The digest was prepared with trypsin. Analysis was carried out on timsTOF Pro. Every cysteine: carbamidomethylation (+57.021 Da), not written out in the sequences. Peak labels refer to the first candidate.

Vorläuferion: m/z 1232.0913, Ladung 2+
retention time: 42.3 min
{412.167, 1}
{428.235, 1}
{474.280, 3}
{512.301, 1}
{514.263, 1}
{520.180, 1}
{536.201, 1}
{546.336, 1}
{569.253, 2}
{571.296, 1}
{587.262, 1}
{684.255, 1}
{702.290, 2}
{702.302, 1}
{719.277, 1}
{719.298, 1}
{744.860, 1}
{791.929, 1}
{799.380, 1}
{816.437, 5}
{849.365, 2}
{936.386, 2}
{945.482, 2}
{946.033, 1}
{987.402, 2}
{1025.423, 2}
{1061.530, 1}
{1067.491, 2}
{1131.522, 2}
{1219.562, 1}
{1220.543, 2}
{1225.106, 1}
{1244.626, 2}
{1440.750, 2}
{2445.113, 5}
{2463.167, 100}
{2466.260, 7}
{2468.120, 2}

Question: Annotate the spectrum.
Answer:
  474.28 y3 +LWR
  816.44 y7
  945.48 y8 +E
  1131.52 y10 +AD
  1244.63 y11 +L
  1440.75 y13 +PV
  1067.49 y20++
  587.26 b6
  702.29 b7 +D
  849.37 b8 +F
  936.39 b9 +S
  1219.56 b12 +SPV
  569.25 b6-H2O
  2463.17 p

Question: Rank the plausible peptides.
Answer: LSEADADFSSPVLADEPSSALWR - 99%